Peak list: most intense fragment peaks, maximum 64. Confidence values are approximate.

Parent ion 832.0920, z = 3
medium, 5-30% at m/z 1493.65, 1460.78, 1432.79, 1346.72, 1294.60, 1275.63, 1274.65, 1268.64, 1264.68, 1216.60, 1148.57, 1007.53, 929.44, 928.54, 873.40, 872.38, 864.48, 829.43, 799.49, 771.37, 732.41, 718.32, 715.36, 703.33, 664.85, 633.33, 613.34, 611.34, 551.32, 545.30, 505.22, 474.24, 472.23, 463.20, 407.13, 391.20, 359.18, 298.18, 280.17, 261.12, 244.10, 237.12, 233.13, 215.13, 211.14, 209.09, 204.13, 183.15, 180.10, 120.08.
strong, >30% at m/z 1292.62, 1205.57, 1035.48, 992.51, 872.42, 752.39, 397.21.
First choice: LM(ox)VKDFLEPLSGLYTC(cam)TLSYK (99%)
Modified residues: oxidation on M2 and carbamidomethylation on C16
Calculated mass: 2493.2535 Da
Error: +0.3 ppm
Bonds covered: 11 of 20
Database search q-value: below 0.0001
From protein: Zona pellucida binding protein 2 (ZPBP2, A0A8D0WSY1)
Organism: Sus scrofa
Observed mass: 2493.254 Da
What each peak is:
y8: 1035.48
b8: 992.51
y11: 1292.62
y7: 872.42
y10: 1205.57
y3: 397.21
y6: 771.37
y5: 611.34
b9++: 545.30
y9: 1148.57
b12: 1346.72
int(KDF): 391.20
b12-H2O++: 664.85
a2: 233.13
b2: 261.12

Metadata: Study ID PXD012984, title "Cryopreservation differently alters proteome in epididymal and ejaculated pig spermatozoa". Source organism: Sus scrofa domesticus. Sample details: material: spermatozoa. Digested with trypsin. The peptides were measured on TripleTOF 5600.